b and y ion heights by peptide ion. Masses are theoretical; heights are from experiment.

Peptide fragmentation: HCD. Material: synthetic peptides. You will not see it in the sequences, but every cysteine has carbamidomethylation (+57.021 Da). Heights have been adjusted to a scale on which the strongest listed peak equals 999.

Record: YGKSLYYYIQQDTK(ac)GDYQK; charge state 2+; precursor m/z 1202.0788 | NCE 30
147.113 70 y1
275.171 160 y2
349.187 490 b3
436.219 619 b4
438.235 659 y3
549.303 809 b5
553.262 90 y4
610.283 859 y5
640.322 50 b10^2
712.366 999 b6
780.389 400 y6
875.430 889 b7
881.436 849 y7
996.463 589 y8
1038.493 569 b8
1124.522 549 y9
1151.577 420 b9
1252.580 859 y10
1279.636 190 b10
1365.664 669 y11
1407.694 160 b11
1528.728 699 y12
1691.791 500 y13
1854.854 260 y14

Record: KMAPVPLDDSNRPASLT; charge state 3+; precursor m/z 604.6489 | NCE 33
120.066 999 y1
233.150 130 y2
260.143 70 b2
312.681 120 b6^2
331.180 330 b3
369.223 20 b7^2
428.233 70 b4
484.250 20 b9^2
488.271 60 y5
527.301 949 b5
527.766 60 b10^2
624.354 20 b6
643.323 60 y12^2
644.373 30 y6
662.838 70 b12^2
737.438 30 b7
741.383 20 y14^2
746.882 70 b14^2
758.416 70 y7
776.902 50 y15^2
790.398 370 b15^2
845.448 80 y8
846.941 130 b16^2
852.465 40 b8
960.474 70 y9
967.492 40 b9
1054.524 40 b10
1075.501 140 y10
1188.585 20 y11
1285.638 10 y12

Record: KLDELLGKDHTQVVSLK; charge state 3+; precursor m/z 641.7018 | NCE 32
147.113 970 y1
242.186 264 b2
260.197 323 y2
347.229 676 y3
357.213 235 b3
446.297 264 y4
456.269 206 y8^2
486.256 88 b4
506.787 88 b9^2
513.783 118 y9^2
545.366 147 y5
575.317 147 b10^2
577.830 88 y10^2
599.340 206 b5
606.341 529 y11^2
625.841 118 b11^2
662.883 323 y12^2
673.424 206 y6
689.870 118 b12^2
712.424 147 b6
719.425 176 y13^2
739.404 294 b13^2
769.445 88 b7
774.472 382 y7
783.946 294 y14^2
788.938 176 b14^2
832.454 352 b15^2
841.460 999 y15^2
888.996 235 b16^2
897.540 59 b8
898.002 646 y16^2
911.531 176 y8
1012.567 59 b9
1026.558 235 y9
1211.674 176 y11
1324.758 29 y12

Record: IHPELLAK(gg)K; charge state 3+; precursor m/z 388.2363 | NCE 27
147.113 90 y1
251.150 999 b2
389.251 430 y2
456.779 130 y7^2
460.288 959 y3
477.246 609 b4
573.372 250 y4
590.330 709 b5
686.456 140 y5
703.414 70 b6
815.499 80 y6

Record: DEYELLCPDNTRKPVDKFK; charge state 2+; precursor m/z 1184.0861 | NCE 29
245.077 300 b2
294.181 220 y2
408.140 340 b3
422.276 919 y3
537.183 999 b4
537.303 180 y4
650.267 949 b5
722.899 140 y12^2
733.424 400 y6
763.351 430 b6
802.914 509 y13^2
859.456 390 y14^2
861.519 110 y7
915.998 470 y15^2
923.382 180 b7
973.452 310 b16^2
980.520 270 y16^2
1037.499 659 b17^2
1062.051 529 y17^2
1111.033 839 b18^2
1126.573 659 y18^2
1232.711 340 y10
1444.791 430 y12

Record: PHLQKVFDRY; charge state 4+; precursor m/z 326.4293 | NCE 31
118.063 60 b2^2
182.081 50 y1
235.119 999 b2
238.634 10 b4^2
338.182 310 y2
348.203 80 b3
352.216 10 b6^2
414.224 20 y6^2
453.209 370 y3
476.262 40 b4
600.278 320 y4
604.357 20 b5
699.346 170 y5
827.441 20 y6

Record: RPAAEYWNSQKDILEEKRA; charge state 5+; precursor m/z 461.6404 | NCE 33
198.621 20 b4^2
246.156 70 y2
249.145 20 y6^3
252.150 30 y4^2
254.161 440 b2
263.143 40 b5^2
316.672 20 y5^2
325.198 999 b3
373.214 130 y6^2
374.251 270 y3
396.235 949 b4
429.756 80 y7^2
439.577 40 y11^3
477.591 110 y12^3
487.269 60 y8^2
503.294 280 y4
525.278 669 b5
539.618 110 y13^3
551.317 140 y9^2
593.972 60 y14^3
615.346 60 y10^2
632.336 599 y5
658.862 280 y11^2
688.341 70 b6
715.884 480 y12^2
745.420 400 y6
808.923 130 y13^2
858.504 120 y7
890.455 10 y14^2
973.531 200 y8
1101.626 90 y9
1229.685 20 y10

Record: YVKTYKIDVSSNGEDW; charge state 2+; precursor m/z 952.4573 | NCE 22
205.097 30 y1
263.139 70 b2
320.124 150 y2
391.234 60 b3
449.167 20 y3
492.282 80 b4
506.188 30 y4
620.231 60 y5
655.345 60 b5
699.867 30 b12^2
707.263 90 y6
728.378 40 b13^2
783.440 90 b6
792.899 330 b14^2
794.295 210 y7
821.391 370 y14^2
850.412 999 b15^2
870.926 30 y15^2
893.364 100 y8
896.524 210 b7
1008.391 90 y9
1011.551 110 b8
1110.619 280 b9
1121.475 60 y10
1197.651 100 b10
1249.570 50 y11
1284.683 50 b11
1398.726 50 b12
1412.633 60 y12
1513.681 80 y13
1584.790 40 b14
1641.776 30 y14
1699.817 20 b15